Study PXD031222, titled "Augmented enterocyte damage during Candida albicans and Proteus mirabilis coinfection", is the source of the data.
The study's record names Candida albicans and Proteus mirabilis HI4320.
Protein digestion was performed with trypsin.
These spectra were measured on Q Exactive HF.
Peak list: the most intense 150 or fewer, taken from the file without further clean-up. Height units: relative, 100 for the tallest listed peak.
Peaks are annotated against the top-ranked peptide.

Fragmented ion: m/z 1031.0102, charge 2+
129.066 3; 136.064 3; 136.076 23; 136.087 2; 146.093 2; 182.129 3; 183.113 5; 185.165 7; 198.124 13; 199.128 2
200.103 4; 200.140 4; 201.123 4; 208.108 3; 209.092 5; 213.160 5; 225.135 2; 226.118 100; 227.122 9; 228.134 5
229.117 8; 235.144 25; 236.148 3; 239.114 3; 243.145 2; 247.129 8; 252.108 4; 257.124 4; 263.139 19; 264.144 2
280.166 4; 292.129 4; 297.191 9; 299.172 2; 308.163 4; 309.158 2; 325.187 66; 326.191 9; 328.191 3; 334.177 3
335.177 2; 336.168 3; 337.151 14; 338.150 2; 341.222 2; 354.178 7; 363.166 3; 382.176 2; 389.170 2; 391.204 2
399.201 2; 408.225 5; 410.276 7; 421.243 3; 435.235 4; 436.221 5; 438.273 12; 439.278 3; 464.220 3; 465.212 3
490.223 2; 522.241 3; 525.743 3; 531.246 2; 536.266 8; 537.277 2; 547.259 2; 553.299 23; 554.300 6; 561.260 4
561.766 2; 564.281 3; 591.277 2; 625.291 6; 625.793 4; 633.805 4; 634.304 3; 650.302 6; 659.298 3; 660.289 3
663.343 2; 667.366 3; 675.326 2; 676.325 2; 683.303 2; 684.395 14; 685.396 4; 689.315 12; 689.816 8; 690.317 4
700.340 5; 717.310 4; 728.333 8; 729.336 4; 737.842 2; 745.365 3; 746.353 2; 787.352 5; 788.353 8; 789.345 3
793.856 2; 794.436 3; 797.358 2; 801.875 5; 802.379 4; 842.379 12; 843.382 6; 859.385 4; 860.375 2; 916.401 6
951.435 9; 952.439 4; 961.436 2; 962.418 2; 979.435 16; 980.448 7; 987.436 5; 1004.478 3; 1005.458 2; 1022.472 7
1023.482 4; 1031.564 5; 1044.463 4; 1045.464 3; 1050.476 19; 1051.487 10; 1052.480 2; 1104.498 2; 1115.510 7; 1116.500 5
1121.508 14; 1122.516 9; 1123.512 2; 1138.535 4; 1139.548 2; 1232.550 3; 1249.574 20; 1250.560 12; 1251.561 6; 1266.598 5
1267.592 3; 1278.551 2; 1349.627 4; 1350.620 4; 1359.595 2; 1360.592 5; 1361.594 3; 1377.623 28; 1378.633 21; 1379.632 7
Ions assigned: 325.187 internal PQV, 1377.623 b13, 235.144 a2, 553.299 internal PQVLD, 136.076 imm Y, 1378.633 b13 iso1, 1249.574 b12, 1050.476 b10, 263.139 b2, 979.435 b9, 684.395 y6, 1121.508 b11, 438.273 internal PQVL, 689.315 b13^2, 842.379 b8, 1051.487 b10 iso1, 1122.516 b11 iso1, 326.191 internal PQV iso1, 689.816 b13^2 iso1, 728.333 b7, 247.129 y2, 229.117 y2-18, 1379.632 b13 iso2, 354.178 internal QQP, 554.300 internal PQVLD iso1, 843.382 b8 iso1, 625.291 b12^2, 700.340 a7, 801.875 b15^2, 1360.592 b13-17, 561.260 b11^2, 292.129 internal YAG, 685.396 y6 iso1, 690.317 b13^2 iso2, 729.336 b7 iso1, 802.379 b15^2 iso1, 1350.620 a13 iso1, 200.103 internal AGA, 625.793 b12^2 iso1, 1349.627 a13, 334.177 b3, 1232.550 b12-17, 1361.594 b13-17 iso1, 439.278 internal PQVL iso1, 794.436 y7-18, 363.166 internal YAGA, 667.366 y6-17, 525.743 b10^2, 236.148 a2 iso1, 737.842 b14^2, 591.277 b6, 1104.498 b11-17, 962.418 b9-17, 1123.512 b11 iso2, 399.201 internal AAQQ, 490.223 b9^2, 961.436 b9-18, 561.766 b11^2 iso1, 391.204 b4, 389.170 internal HNH, 264.144 b2 iso1
Likeliest peptide: VYAGAEHNHAAQQPQVLDI, probability 0.99
Modifications: none
Formula: C90H137N27O29
Source protein: Large ribosomal subunit protein uL13 (rplM, B4EXL9)
Protein positions: 124-142
Organism: Proteus mirabilis
Neutral mass: 2060.006 Da
Order not shown by the fragments: V1-Y2, A5-E6, V16-L17, D18-I19